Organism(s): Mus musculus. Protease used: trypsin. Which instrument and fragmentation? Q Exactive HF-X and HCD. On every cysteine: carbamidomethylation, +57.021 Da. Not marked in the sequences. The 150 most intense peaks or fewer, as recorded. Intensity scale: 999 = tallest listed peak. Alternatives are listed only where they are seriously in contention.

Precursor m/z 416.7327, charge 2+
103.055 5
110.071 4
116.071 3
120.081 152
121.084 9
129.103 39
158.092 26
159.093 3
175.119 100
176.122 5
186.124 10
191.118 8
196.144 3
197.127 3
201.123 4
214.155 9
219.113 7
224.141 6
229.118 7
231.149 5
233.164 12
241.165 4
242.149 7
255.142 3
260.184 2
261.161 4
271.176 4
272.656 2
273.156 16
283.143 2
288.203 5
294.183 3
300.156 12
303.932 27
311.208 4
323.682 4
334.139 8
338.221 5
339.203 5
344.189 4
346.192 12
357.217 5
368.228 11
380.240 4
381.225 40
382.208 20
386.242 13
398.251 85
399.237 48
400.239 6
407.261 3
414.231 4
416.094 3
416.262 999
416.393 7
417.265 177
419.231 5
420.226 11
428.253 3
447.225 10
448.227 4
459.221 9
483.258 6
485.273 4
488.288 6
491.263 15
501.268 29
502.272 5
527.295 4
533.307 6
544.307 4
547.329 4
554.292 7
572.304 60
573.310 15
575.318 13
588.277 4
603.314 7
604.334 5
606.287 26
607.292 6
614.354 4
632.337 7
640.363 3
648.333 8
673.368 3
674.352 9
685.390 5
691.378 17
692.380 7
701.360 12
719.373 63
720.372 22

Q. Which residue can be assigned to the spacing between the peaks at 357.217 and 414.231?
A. A gap of 57.014 fits glycine (G), residue mass 57.021.

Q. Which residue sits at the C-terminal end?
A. K = lysine.

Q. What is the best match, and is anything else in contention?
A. LDKGSAGGK
Confidence: fairly confident

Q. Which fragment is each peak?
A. y8 (719.373), b6 (572.304), y1-H2O (129.103), b5 (501.268), y8 M+1 (720.372), b6 M+1 (573.310), a4 (386.242), y8-H2O (701.360), y2-H2O (186.124), y6-NH3 (459.221), b6-H2O (554.292), b2 (229.118), b5-H2O (483.258), b5 M+1 (502.272), y5 (419.231), b3-H2O (339.203), y7 (604.334), b3 (357.217), a6 (544.307), y3 (261.161), a2 (201.123), b4 (414.231)